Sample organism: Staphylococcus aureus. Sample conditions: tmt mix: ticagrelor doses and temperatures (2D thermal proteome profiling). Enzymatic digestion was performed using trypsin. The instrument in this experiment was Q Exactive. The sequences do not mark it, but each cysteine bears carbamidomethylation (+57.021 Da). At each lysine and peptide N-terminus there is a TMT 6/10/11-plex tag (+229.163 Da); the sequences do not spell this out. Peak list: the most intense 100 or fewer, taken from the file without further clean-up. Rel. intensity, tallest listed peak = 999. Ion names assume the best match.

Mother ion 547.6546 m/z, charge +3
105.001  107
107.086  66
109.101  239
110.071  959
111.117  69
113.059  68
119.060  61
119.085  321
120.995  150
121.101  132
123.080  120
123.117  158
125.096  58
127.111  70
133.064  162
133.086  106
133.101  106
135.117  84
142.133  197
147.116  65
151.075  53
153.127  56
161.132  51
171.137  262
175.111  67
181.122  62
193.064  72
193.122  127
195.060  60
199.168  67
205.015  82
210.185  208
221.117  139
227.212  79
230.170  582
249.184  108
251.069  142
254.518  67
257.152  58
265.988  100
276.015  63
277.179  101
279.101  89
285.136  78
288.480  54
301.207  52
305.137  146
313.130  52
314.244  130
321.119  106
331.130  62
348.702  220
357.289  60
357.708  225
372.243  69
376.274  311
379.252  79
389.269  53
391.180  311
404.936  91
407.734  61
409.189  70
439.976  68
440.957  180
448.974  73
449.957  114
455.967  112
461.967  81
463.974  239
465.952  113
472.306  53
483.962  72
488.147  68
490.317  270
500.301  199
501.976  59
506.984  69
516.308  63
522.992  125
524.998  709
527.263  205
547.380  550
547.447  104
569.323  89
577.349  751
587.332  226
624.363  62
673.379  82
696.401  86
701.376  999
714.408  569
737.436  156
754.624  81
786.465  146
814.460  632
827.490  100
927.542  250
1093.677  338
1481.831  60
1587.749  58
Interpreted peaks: 701.376: b5 | 110.071: H immonium | 577.349: y3 | 814.460: b6 | 230.170: cleaved tag | 714.408: y4 | 376.274: y1 | 490.317: y2 | 927.542: b7 | 587.332: b4 | 357.708: y4²⁺ | 348.702: y4-H2O²⁺ | 500.301: b3 | 786.465: a6 | 827.490: y5 | 569.323: b4-H2O | 696.401: y4-H2O | 673.379: a5 | 372.243: b2 | 472.306: a3 | 301.207: b1
Peptide call: AAQSNLIHSNK, probability 99%
PTMs: only the fixed ones
Calculated mass: 1639.9411 Da
Explained intensity: 42%
Backbone bonds with an ion: 10 of 10
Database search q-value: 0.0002
Measured neutral mass: 1639.942 Da